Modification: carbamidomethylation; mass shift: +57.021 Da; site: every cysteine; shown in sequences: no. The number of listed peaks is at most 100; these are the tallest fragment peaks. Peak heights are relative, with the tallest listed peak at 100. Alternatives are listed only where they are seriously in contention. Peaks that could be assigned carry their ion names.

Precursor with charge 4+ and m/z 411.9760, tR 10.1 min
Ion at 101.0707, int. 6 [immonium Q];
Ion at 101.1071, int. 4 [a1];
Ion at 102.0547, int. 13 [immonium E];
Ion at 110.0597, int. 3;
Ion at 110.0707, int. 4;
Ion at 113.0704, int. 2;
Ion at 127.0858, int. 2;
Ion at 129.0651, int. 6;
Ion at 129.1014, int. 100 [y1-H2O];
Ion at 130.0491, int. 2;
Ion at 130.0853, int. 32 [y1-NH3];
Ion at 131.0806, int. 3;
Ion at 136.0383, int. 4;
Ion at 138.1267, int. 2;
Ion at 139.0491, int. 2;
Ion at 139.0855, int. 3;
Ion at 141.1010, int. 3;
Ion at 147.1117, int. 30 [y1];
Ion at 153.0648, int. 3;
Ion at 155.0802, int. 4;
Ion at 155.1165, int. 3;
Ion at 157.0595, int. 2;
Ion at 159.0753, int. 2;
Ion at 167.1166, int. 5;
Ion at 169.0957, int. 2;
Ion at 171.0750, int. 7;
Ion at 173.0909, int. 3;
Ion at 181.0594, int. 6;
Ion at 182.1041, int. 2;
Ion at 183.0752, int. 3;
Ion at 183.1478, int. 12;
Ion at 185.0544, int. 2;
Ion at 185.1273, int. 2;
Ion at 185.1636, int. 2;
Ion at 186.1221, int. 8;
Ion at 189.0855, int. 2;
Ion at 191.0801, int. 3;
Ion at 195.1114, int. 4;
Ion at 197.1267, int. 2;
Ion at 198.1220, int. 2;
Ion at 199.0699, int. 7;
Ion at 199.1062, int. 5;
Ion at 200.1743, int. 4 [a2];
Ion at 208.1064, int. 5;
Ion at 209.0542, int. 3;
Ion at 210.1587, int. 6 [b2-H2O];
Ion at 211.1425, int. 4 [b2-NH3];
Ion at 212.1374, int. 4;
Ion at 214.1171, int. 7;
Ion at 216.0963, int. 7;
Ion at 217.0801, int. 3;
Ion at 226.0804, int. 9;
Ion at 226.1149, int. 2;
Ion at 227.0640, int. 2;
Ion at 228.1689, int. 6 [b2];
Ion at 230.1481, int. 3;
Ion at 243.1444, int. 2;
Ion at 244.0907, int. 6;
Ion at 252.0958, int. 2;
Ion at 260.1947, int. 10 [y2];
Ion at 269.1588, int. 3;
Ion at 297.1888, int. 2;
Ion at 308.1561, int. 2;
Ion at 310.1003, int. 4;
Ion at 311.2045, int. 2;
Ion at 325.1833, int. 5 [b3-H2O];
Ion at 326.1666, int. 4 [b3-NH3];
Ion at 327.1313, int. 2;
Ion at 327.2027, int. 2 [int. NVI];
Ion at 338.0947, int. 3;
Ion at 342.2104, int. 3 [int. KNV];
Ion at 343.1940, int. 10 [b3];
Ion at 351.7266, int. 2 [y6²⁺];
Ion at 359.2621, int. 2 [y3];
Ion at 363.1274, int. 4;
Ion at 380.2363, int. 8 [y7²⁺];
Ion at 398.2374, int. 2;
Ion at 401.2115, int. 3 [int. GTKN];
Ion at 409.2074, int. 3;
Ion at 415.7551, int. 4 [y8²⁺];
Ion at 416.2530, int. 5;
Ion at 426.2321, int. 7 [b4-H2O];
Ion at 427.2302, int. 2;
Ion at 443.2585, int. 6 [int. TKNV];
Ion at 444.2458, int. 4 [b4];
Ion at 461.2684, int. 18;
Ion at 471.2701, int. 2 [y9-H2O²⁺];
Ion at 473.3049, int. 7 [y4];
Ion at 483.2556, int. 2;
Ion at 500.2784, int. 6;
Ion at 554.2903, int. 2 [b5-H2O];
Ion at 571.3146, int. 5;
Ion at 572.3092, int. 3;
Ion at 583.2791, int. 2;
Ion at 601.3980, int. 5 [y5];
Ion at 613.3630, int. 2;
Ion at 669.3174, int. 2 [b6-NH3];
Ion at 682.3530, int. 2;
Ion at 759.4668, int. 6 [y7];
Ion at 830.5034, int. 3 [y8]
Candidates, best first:
1. KVDTQNEAGTKNVIK (0.99)
Formula: C69H121N21O25
Backbone bonds with an ion: 11 of 14
Species: Streptomyces coelicolor
Neutral mass: 1643.875 Da
Order not shown by the fragments: K1-V2, Q5-E7

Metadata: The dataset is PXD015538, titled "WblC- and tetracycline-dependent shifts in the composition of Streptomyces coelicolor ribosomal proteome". The sample derives from Streptomyces coelicolor A3(2). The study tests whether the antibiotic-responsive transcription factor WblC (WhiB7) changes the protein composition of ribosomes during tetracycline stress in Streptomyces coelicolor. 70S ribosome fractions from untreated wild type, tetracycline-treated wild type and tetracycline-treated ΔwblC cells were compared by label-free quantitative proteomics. Enzymatic digestion was performed using trypsin. The fragmentation method was HCD, and the measurements were made on Q Exactive.